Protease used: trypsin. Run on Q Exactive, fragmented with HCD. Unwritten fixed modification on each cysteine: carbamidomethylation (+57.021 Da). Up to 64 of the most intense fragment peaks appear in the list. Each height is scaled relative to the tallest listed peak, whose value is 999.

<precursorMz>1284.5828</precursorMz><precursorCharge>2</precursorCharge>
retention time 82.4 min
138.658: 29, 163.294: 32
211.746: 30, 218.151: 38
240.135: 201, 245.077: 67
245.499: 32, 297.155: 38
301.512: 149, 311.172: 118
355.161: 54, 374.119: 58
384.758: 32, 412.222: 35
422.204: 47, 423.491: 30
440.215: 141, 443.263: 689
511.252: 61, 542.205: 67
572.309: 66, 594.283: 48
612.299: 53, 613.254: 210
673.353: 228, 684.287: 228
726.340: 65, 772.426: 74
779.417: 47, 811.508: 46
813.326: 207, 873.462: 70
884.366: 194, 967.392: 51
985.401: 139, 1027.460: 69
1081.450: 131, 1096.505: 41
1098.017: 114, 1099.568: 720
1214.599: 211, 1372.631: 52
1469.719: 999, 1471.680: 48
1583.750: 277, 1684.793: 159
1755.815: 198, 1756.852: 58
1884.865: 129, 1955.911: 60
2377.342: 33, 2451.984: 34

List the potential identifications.
DEEPAAAEATNPSADPETVTEPQAK
Probability correct: 0.99

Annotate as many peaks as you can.
218.151 y2, 240.135 internal PAA, 245.077 b2, 297.155 internal PQA, 311.172 internal PAAA, 355.161 internal EPQ, 374.119 b3, 440.215 internal PAAAE, 443.263 y4, 511.252 internal PAAAEA, 542.205 b5, 572.309 y5, 613.254 b6, 673.353 y6, 684.287 b7, 772.426 y7, 813.326 b8, 873.462 y8, 884.366 b9, 967.392 b10-H2O, 985.401 b10, 1081.450 b11-H2O, 1098.017 y22++, 1099.568 y10, 1214.599 y11, 1469.719 y14, 1583.750 y15, 1684.793 y16, 1755.815 y17, 1884.865 y18, 1955.911 y19

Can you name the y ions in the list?
y2, y4, y5, y6, y7, y8, y10, y11, y14, y15, y16, y17, y18, y19 and y22.

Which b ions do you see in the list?
b2, b3, b5, b6, b7, b8, b9 and b10.

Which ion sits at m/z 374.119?
m/z 374.119 is due to b3, that is, the first 3 residues (DEE), charge 1+.